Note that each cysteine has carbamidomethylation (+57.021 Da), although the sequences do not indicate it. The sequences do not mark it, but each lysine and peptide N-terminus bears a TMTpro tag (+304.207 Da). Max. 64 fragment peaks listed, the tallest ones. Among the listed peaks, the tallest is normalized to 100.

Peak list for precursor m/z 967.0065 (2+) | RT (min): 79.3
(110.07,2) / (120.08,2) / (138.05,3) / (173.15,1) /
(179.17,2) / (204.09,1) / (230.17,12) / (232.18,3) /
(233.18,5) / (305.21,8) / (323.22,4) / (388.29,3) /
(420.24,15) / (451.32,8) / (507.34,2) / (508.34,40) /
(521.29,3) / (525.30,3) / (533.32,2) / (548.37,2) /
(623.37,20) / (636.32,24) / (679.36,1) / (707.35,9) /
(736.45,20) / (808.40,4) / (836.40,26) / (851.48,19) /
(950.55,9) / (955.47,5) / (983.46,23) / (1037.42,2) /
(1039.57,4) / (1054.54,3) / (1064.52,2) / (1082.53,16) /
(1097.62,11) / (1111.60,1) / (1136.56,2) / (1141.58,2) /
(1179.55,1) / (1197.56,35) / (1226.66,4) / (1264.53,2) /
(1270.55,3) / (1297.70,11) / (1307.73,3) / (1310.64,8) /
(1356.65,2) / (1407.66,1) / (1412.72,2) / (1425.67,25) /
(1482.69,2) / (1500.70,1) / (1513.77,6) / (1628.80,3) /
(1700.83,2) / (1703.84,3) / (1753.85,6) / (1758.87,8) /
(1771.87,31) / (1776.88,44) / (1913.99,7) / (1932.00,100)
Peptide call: DTDAEFVDIDGK
Confidence: 99%
Chemical formula: C72[13C]14H135N15[15N]4O30 | Mass error: +0.6 ppm | Matched intensity: 57% | Bonds covered: 11 of 11 | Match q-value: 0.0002 | Neutral mass: 1931.998 Da | Order not shown by the fragments: none
Identified fragments: {"508.34": "y2", "1197.56": "b8", "836.40": "b5", "1425.67": "b10", "636.32": "b3", "983.46": "b6", "623.37": "y3", "736.45": "y4", "851.48": "y5", "1082.53": "b7", "420.24": "b1", "1297.70": "y9", "1097.62": "y7", "707.35": "b4", "950.55": "y6", "451.32": "y1", "305.21": "intact tag", "1310.64": "b9", "1513.77": "y11", "955.47": "a6", "808.40": "a5", "1226.66": "y8", "521.29": "b2", "1054.54": "a7", "1482.69": "b11", "1412.72": "y10", "1064.52": "b7-18", "120.08": "immonium F", "679.36": "a4", "1407.66": "b10-18", "1179.55": "b8-18"}

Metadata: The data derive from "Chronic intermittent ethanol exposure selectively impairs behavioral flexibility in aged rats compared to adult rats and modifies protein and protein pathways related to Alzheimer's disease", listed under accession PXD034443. This sample is of Rattus norvegicus origin. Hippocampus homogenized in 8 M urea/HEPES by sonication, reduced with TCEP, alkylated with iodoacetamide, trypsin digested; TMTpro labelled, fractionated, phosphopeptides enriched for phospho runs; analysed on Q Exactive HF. Recorded for this sample: material: hippocampus; time: young adult (8 weeks old at start); tmt mix: ethanol gavage and water gavage rats; fraction: 9. The enzyme used for digestion was trypsin. Measured on Q Exactive HF.